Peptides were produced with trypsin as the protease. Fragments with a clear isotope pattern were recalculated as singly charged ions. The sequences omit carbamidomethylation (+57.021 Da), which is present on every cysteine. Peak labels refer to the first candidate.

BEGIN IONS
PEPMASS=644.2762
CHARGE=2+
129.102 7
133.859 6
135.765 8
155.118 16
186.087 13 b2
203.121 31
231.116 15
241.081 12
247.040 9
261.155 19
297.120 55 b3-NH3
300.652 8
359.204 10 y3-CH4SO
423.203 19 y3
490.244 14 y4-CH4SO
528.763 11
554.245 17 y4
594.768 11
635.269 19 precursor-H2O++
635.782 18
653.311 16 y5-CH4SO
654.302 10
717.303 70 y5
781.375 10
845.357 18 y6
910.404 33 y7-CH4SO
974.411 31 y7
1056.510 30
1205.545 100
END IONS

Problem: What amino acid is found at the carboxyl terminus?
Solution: Arginine, symbol R.

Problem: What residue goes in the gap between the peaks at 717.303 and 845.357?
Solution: Observed difference: 128.054. Matching residue: glutamine (Q). Residue mass: 128.059.

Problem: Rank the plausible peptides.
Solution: QGQEQYMTM[Oxidation]R (0.95)

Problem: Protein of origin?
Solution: polo kinase (SFRICE_015382, A0A2H1VSK7, Spodoptera frugiperda), residues 474 to 483 (not unique: other genes encoding it, 2).

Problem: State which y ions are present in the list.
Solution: y3, y4, y5, y6 and y7.